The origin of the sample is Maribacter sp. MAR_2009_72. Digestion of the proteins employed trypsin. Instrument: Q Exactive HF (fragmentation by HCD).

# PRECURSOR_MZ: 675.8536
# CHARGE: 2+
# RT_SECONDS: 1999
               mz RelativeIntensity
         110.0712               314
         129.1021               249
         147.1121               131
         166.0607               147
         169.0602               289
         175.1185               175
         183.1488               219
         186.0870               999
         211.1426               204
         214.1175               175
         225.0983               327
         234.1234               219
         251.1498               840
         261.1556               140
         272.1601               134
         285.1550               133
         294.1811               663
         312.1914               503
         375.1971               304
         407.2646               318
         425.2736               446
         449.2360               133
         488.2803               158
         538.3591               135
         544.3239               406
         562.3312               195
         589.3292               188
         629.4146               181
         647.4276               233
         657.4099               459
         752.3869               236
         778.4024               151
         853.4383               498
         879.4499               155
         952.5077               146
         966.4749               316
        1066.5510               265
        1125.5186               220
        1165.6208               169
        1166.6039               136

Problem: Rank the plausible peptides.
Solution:
#1 GQVNVTYTINNK	0.99

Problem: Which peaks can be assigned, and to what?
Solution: 129.1021 = y1-H2O; 147.1121 = y1; 169.0602 = b2-NH3; 186.0870 = b2; 261.1556 = y2; 285.1550 = b3; 375.1971 = y3; 488.2803 = y4; 589.3292 = y5; 752.3869 = y6; 853.4383 = y7; 952.5077 = y8; 1066.5510 = y9; 1165.6208 = y10
Likely co-fragmented peptide: IASLSTGSGSITTR (2+, m/z 675.86): 175.1185 = y1; 272.1601 = b3; 778.4024 = y8; 879.4499 = y9; 1166.6039 = y12